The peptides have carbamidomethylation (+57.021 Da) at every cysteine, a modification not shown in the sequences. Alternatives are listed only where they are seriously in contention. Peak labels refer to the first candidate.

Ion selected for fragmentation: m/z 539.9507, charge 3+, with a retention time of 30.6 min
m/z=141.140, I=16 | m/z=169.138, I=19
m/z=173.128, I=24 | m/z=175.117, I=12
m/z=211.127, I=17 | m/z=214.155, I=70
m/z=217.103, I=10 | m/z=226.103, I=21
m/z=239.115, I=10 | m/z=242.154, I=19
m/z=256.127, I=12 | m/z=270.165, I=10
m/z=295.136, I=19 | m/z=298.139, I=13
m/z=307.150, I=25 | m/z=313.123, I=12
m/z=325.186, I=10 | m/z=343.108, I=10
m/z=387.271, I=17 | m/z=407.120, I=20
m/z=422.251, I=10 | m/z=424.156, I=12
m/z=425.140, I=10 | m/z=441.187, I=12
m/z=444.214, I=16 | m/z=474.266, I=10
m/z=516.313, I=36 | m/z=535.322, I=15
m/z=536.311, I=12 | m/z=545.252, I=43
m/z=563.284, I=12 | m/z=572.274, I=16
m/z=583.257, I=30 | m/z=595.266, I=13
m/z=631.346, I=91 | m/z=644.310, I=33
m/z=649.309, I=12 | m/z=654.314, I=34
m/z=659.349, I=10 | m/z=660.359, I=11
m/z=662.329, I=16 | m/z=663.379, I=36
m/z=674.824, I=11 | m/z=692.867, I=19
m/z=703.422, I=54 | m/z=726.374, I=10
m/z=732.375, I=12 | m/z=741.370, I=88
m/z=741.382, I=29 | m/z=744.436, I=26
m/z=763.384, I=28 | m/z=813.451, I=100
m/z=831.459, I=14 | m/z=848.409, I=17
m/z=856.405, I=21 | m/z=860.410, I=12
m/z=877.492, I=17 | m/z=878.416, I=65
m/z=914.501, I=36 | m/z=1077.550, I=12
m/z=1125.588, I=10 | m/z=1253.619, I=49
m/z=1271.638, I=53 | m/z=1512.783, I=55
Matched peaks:
* 307.150 = y2 +CK
* 545.252 = y4 +TH
* 644.310 = y5 +V
* 741.370 = y6 +P
* 856.405 = y7 +D
* 535.322 = b5
* 663.379 = b6 +Q
* 877.492 = b8 +VD
* 744.436 = b7-H2O
Putative peptide: LPQPVQVDPVTHCK
Certainty: secure
Mods: only the fixed ones | Chemical formula: C71H116N20O21S | Calculated mass: 1616.8345 Da | Backbone bonds with an ion: 7 of 13 | Precursor neutral mass: 1616.830 Da

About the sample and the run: The protease here was trypsin.